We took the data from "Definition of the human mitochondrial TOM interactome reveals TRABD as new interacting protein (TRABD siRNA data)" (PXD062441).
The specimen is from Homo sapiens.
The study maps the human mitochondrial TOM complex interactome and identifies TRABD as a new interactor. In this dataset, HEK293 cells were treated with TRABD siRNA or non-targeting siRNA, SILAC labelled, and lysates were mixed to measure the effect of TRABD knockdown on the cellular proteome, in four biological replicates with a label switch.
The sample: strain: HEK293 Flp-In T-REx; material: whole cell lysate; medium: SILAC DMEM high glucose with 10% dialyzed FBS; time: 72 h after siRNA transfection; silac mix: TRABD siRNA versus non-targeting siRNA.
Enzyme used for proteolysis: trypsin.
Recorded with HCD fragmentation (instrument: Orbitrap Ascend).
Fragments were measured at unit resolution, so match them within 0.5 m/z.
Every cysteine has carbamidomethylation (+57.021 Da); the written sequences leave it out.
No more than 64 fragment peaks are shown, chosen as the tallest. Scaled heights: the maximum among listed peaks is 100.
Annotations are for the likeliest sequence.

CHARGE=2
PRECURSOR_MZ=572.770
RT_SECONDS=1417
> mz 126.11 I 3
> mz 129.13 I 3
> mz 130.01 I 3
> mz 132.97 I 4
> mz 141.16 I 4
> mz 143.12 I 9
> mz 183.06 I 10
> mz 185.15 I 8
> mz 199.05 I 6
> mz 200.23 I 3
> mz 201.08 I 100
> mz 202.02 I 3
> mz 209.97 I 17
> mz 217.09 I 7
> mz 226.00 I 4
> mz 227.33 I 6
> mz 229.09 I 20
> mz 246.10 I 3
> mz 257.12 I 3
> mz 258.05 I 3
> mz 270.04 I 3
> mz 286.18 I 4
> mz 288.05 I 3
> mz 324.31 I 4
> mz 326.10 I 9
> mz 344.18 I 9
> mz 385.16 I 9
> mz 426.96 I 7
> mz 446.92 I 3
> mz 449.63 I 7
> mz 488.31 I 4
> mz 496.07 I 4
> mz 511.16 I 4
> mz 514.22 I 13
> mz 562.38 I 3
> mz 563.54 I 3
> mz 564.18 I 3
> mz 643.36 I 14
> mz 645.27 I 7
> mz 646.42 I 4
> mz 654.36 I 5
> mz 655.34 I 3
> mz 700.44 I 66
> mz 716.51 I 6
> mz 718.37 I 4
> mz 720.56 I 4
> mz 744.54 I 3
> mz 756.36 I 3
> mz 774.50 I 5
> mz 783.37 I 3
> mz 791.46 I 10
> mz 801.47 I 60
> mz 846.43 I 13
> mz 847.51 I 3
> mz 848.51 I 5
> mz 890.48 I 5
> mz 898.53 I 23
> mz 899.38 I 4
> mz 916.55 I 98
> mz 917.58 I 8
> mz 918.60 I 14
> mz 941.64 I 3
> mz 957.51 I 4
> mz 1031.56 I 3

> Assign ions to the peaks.
185.15 y1; 201.08 a2; 229.09 b2; 286.18 y2; 326.10 b3-H2O; 344.18 b3; 385.16 y3; 514.22 y4; 643.36 y5; 700.44 y6; 783.37 y7-H2O; 801.47 y7; 898.53 y8-H2O; 916.55 y8; 917.58 y8 iso1

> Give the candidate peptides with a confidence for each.
DLDTGEEVTR[Label:13C(6)15N(4)] [very strong]

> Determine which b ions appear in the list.
b2 and b3.

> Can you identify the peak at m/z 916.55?
The annotation at m/z 916.55 is y8, which stands for the last 8 residues (DTGEEVTR), charge 1+.

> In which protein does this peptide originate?
Tubulin--tyrosine ligase-like protein 12 (TTLL12, Q14166), residues 231 to 240.

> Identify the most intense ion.
m/z 201.08 represents a2, namely the first 2 residues (DL), charge 1+, minus CO.